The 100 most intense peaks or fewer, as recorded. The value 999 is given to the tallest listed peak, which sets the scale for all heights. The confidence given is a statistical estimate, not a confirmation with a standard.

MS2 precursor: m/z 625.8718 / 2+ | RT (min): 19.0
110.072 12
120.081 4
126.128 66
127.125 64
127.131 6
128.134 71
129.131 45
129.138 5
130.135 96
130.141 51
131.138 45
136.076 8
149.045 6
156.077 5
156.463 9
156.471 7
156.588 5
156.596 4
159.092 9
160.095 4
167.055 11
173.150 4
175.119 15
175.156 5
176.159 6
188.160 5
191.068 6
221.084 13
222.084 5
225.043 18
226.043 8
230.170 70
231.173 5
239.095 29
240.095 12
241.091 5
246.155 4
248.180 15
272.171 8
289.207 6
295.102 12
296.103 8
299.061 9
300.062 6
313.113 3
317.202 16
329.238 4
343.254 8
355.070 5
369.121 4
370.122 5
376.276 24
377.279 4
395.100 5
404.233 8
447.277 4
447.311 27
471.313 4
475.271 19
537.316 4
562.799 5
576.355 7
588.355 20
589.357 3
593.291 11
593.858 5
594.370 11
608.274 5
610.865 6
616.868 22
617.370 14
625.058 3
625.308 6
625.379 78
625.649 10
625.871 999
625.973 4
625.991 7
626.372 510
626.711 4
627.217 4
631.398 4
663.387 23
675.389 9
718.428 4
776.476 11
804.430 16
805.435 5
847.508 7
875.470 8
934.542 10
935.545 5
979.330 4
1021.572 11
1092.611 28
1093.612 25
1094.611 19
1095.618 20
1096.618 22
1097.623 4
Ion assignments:
126.128: reporter
127.125: reporter
127.131: reporter
128.134: reporter
129.131: reporter
129.138: reporter
130.135: reporter
130.141: reporter
131.138: reporter
230.170: whole tag
231.173: whole tag 13C
289.207: a1
317.202: b1
376.276: y1
377.279: y1 13C
404.233: b2
447.277: a3
447.311: y2
475.271: b3
576.355: y3
588.355: b4
589.357: b4 13C
616.868: precursor-H2O²⁺
617.370: precursor-H2O²⁺ 13C
625.871: precursor²⁺
626.372: precursor²⁺ 13C
663.387: y4
675.389: b5
776.476: y5
804.430: b6
805.435: b6 13C
847.508: y6
875.470: b7
934.542: y7
935.545: y7 13C
ID: [+229.1629]-SSALSEAK[+229.1629]
Confidence: 99%
Calculated mass: 1249.7284 Da | Precursor error: +0.5 ppm | Intensity explained: 79% | Cleavages seen: 7 of 7 | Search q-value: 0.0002 | Precursor neutral mass: 1249.729 Da

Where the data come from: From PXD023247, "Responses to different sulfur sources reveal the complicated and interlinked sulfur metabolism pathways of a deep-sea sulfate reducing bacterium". The sample analysed here came from Oceanidesulfovibrio marinus. Sample conditions: run type: fraction series; strain: CS1; material: cells. The proteins were cleaved with trypsin. For these measurements the instrument was Q Exactive Plus and fragmentation was done by HCD.